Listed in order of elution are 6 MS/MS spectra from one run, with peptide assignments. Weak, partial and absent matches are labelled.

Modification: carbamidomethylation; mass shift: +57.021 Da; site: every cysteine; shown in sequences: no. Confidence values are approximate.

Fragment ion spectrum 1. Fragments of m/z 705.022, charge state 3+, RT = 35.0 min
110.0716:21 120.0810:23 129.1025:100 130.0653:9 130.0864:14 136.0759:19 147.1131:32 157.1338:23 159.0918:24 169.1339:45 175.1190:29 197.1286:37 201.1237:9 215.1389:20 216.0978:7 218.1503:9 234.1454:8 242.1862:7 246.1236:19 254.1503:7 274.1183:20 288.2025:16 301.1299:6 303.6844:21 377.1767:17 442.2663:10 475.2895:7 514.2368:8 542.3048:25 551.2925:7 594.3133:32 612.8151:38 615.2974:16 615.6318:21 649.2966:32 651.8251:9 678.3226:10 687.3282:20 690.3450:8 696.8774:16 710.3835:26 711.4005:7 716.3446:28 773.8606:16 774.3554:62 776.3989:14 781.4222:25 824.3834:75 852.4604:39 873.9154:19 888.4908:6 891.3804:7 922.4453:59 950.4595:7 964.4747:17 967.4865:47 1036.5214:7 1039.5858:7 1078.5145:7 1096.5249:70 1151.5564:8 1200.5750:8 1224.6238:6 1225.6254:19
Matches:
1) VGIPVTDEN(deam)GNRLGESANAAK - probable, 90%
Modified residues: deamidation on N9
Theoretical neutral mass: 2112.0447 Da
Labelled peaks: 129.1025 is a2; 824.3834 is y16++; 922.4453 is y18++; 147.1131 is y1; 594.3133 is y12++; 716.3446 is y14++; 615.6318 is y18+++ M+1; 873.9154 is y17++; 615.2974 is y18+++; 773.8606 is y15++; 130.0864 is y1-NH3; 651.8251 is y13++; 201.1237 is y2-NH3; 218.1503 is y2; 690.3450 is y7; 242.1862 is a3

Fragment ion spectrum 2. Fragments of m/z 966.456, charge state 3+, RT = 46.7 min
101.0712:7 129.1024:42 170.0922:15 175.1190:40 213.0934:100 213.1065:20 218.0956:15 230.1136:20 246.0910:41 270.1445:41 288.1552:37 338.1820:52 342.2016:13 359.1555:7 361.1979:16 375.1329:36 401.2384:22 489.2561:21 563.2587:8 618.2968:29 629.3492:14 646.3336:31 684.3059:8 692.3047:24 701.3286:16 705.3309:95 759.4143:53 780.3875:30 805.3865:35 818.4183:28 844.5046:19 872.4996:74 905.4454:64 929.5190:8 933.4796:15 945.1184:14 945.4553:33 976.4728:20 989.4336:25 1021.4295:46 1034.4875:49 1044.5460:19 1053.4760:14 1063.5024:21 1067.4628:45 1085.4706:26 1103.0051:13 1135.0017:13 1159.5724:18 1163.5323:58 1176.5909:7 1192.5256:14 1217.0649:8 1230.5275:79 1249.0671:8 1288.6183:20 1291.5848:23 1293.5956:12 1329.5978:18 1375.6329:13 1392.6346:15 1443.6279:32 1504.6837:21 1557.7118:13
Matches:
1) SSILLDVKPW(ox)DDETDM(ox)SKLEECVR - outside chance, 35%
2) other - favoured, 65%
Labelled peaks: 1021.4295 is y16++; 270.1445 is b3-H2O; 175.1190 is y1; 288.1552 is b3; 805.3865 is y6; 945.4553 is prec-CH4SO+++ M+1; 1085.4706 is y17++; 989.4336 is y16-CH4SO++; 692.3047 is y5; 401.2384 is b4; 933.4796 is y7; 1192.5256 is y19++; 945.1184 is prec-CH4SO+++; 629.3492 is b6; 1053.4760 is y17-CH4SO++; 1135.0017 is y18++; 1103.0051 is y18-CH4SO++; 1217.0649 is y20-CH4SO++; 1249.0671 is y20++; 563.2587 is y4

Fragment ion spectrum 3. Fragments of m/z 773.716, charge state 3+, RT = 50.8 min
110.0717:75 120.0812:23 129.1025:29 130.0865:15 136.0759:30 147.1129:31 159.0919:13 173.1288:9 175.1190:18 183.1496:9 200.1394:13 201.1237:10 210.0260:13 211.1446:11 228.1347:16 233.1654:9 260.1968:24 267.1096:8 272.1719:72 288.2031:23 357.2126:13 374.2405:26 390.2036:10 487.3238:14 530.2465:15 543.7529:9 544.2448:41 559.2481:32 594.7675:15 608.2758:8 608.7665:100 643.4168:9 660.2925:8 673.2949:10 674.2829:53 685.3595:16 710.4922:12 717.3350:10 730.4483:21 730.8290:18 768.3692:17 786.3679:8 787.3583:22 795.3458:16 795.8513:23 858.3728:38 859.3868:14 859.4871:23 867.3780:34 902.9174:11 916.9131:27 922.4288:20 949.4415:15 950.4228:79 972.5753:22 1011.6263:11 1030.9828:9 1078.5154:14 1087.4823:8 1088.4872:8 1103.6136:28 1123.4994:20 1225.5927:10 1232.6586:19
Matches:
1) TREGN(deam)DLYHEMIESGVINLK - probable, 90%
Modified residues: deamidation on N5
Theoretical neutral mass: 2318.1213 Da
Labelled peaks: 608.7665 is b10++; 950.4228 is b8; 110.0717 is imm. H; 544.2448 is b9++; 858.3728 is b15-H2O++; 867.3780 is b15++; 559.2481 is b5; 147.1129 is y1; 136.0759 is imm. Y; 129.1025 is y1-H2O; 1103.6136 is y10; 916.9131 is b16++; 374.2405 is y3; 260.1968 is y2; 859.4871 is y8; 795.8513 is b13++ M+1; 972.5753 is y9; 787.3583 is b7; 730.4483 is y7; 922.4288 is a8; 1232.6586 is y11; 730.8290 is b12++; 795.3458 is b13++; 228.1347 is int. IN; 685.3595 is y12++; 130.0865 is y1-NH3; 487.3238 is y4; 200.1394 is int. IN-CO; 357.2126 is y3-NH3; 643.4168 is y6; 1088.4872 is b9 M+1; 1087.4823 is b9; 267.1096 is int. HE

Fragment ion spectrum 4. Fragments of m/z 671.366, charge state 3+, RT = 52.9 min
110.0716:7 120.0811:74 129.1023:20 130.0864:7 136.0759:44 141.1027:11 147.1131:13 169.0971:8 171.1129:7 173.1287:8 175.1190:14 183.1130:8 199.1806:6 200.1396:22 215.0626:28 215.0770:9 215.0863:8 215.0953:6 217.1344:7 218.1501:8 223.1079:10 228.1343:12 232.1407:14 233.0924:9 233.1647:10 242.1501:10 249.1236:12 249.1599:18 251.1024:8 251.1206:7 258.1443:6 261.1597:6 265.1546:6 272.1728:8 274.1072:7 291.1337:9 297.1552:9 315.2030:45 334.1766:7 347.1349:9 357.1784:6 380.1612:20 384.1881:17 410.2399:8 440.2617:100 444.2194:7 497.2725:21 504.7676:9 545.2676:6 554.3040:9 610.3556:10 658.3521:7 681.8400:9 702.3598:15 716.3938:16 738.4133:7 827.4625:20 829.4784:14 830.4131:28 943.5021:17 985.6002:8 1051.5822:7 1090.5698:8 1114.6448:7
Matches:
1) TLLLCGYPNVGKSSFINK isolated at M+1 - outside chance, 20%
2) GEVKDDLIRNSQPVLSNK - outside chance, 15%
3) other - favoured, 65%
Labelled peaks for the first candidate: 120.0811 is imm. F; 136.0759 is imm. Y; 129.1023 is y1-H2O; 702.3598 is b13++; 147.1131 is y1; 658.3521 is b6; 130.0864 is y1-NH3; 261.1597 is y2

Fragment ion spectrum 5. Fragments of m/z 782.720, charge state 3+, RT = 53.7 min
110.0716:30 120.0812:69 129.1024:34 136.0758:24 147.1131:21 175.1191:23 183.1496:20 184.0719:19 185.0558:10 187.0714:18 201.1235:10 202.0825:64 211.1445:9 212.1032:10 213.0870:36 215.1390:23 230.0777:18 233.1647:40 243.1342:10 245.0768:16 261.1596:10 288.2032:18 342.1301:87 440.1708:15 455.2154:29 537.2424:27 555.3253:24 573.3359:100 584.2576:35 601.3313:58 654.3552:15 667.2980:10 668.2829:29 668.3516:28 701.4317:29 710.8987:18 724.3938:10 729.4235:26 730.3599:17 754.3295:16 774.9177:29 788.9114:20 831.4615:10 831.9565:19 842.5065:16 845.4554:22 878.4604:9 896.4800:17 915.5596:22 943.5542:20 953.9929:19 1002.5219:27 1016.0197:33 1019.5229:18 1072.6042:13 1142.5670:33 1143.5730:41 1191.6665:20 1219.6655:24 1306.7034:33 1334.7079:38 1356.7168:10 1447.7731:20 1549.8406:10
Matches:
1) NSNPDEIEIDFETLKPS(fo)TLR - uncertain, 60%
2) NSNPDEIEIDFETLKPST(fo)LR - outside chance, 20%
3) NSNPDEIEIDFET(fo)LKPSTLR - outside chance, 10%
Labelled peaks for the first candidate: 342.1301 is int. PDE; 120.0812 is imm. F; 202.0825 is b2; 601.3313 is y5; 1334.7079 is y11; 584.2576 is int. PDEIE; 1016.0197 is y17++; 455.2154 is int. PDEI; 729.4235 is y6; 1219.6655 is y10; 175.1191 is y1; 845.4554 is y14++; 943.5542 is y8; 1447.7731 is y12; 788.9114 is y13++; 184.0719 is b2-H2O; 288.2032 is y2; 842.5065 is y7; 1072.6042 is y9; 185.0558 is b2-NH3; 724.3938 is y12++

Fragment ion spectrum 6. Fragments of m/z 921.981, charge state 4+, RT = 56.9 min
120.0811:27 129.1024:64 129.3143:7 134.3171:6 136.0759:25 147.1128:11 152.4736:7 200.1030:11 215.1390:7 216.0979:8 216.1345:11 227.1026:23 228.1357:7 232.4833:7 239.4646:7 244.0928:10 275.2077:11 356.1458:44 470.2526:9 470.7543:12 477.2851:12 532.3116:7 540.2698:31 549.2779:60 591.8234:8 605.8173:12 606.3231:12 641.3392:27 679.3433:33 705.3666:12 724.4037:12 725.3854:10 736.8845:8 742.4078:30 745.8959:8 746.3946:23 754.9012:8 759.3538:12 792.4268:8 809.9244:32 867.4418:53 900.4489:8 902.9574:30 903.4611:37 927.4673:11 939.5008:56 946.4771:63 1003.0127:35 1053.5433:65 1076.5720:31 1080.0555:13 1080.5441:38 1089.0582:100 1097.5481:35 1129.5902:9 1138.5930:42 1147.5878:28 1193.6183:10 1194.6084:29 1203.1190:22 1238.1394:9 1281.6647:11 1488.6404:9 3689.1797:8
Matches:
1) QSKPVTTPEEIAQVATISAN(deam)GDKEIGNIISDAMKK - secure, 98%
Modified residues: deamidation on N20
Theoretical neutral mass: 3683.8928 Da
Labelled peaks: 1089.0582 is y21++; 1053.5433 is y20++; 129.1024 is y1-H2O; 946.4771 is y18++; 549.2779 is b10++; 867.4418 is y16++; 356.1458 is int. PEE; 1138.5930 is y22++; 1080.5441 is y21-NH3++; 903.4611 is y17++ M+1; 1003.0127 is y19++; 1097.5481 is b10; 679.3433 is y6; 809.9244 is y15++; 540.2698 is b10-H2O++; 1076.5720 is y10; 742.4078 is b7; 902.9574 is y17++; 641.3392 is b12++; 746.3946 is b14-NH3++; 227.1026 is int. PE; 1080.0555 is y21-H2O++; 477.2851 is y4; 606.3231 is b11++ M+1; 605.8173 is b11++; 705.3666 is b13++; 724.4037 is b7-H2O; 200.1030 is int. AQ; 275.2077 is y2; 1281.6647 is b12; 927.4673 is b27+++; 216.1345 is int. SK; 147.1128 is y1; 244.0928 is int. AN(deam)G; 725.3854 is b7-NH3; 1129.5902 is y22-H2O++; 1238.1394 is y24++; 754.9012 is b14++; 216.0979 is b2; 745.8959 is b14-H2O++; 792.4268 is y7; 215.1390 is int. TI; 228.1357 is int. QV

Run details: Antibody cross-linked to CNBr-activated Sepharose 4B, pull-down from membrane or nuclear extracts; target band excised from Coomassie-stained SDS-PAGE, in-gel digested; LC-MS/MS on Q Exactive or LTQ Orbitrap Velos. Proteins were digested with trypsin. Spectra were acquired by HCD fragmentation.